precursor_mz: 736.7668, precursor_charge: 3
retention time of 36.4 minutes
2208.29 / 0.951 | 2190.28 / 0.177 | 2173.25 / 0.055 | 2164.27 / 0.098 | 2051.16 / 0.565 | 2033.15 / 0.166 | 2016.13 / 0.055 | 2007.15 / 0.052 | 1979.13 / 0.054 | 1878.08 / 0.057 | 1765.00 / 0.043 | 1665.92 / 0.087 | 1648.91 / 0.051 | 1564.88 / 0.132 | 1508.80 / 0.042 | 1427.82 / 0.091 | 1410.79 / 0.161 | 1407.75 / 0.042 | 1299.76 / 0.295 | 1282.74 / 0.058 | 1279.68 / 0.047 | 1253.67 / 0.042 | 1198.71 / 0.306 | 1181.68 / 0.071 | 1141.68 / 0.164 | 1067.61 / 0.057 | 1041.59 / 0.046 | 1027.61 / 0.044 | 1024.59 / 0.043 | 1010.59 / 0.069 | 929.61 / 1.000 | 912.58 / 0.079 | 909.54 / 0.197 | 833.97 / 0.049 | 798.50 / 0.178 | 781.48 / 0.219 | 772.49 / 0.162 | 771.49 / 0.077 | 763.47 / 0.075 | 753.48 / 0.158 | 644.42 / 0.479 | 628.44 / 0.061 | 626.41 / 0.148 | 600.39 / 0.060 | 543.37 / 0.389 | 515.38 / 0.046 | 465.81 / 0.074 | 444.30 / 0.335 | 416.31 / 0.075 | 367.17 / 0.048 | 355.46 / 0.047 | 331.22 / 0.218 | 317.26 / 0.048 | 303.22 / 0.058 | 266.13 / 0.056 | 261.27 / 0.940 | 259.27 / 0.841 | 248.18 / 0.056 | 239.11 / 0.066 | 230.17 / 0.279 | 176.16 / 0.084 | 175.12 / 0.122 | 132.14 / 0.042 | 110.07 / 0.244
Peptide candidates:
- (+229.16)-TLVTHQTGPDGQVIK(+229.16)R [0.99]
Modified residues: a TMT 6/10/11-plex tag on the N-terminus and a TMT 6/10/11-plex tag on K15
Calculated mass: 2207.2792 Da
Precursor error: -0.3 ppm
Matched intensity: 62%
Backbone bonds with an ion: 10 of 15
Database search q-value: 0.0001
From protein: Succinate--CoA ligase [ADP-forming] subunit beta (sucC, P80886)
Location: 80-95
Organism: Bacillus subtilis
Measured neutral mass: 2207.279 Da
What each peak is: 110.07: immonium H, 175.12: y1, 230.17: intact tag, 239.11: int TH, 266.13: int HQ, 303.22: a1, 331.22: b1, 367.17: int THQ, 416.31: a2, 444.30: b2, 515.38: a3, 543.37: b3, 626.41: b4-H2O, 628.44: y3-NH3, 644.42: b4, 753.48: a5, 763.47: b5-H2O, 781.48: b5, 909.54: b6, 912.58: y6-NH3, 929.61: y6, 1010.59: b7, 1027.61: y7-NH3, 1067.61: b8, 1181.68: y9-NH3, 1198.71: y9, 1279.68: b10, 1282.74: y10-NH3, 1299.76: y10, 1410.79: y11-NH3, 1427.82: y11, 1564.88: y12, 1648.91: y13-NH3, 1665.92: y13, 1765.00: y14, 1878.08: y15, 2208.29: p

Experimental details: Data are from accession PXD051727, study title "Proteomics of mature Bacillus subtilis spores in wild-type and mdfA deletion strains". Species: Bacillus subtilis PY79. Sample conditions: strain: PY79; material: mature spores; extract: high pH reversed-phase peptide fraction; fraction: 6. Cleavage enzyme: trypsin. Note that the instrument was Orbitrap Fusion.